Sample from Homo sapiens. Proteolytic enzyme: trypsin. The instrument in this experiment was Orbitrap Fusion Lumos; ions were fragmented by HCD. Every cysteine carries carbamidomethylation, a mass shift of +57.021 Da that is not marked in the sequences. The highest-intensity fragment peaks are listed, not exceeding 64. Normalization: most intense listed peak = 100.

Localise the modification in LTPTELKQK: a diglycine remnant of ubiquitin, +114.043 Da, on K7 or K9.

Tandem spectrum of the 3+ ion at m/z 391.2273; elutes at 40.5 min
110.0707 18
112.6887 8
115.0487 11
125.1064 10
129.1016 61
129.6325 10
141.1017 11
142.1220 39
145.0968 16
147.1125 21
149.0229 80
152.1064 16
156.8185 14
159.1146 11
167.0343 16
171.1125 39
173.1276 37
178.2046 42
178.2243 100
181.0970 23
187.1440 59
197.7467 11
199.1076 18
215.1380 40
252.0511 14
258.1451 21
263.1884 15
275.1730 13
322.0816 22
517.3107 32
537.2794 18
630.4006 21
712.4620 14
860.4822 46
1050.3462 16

y1 at 147.1125 and y2 at 275.1730 can be explained by K7 but not by K9. It sits on K7: LTPTELK(gg)QK.

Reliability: 99%
Peak identities: {"y1-H2O": 129.1016, "y1": 147.1125, "a2": 187.1440, "b2": 215.1380, "y2-NH3": 258.1451, "y2": 275.1730, "y3": 517.3107, "y4": 630.4006, "y6": 860.4822}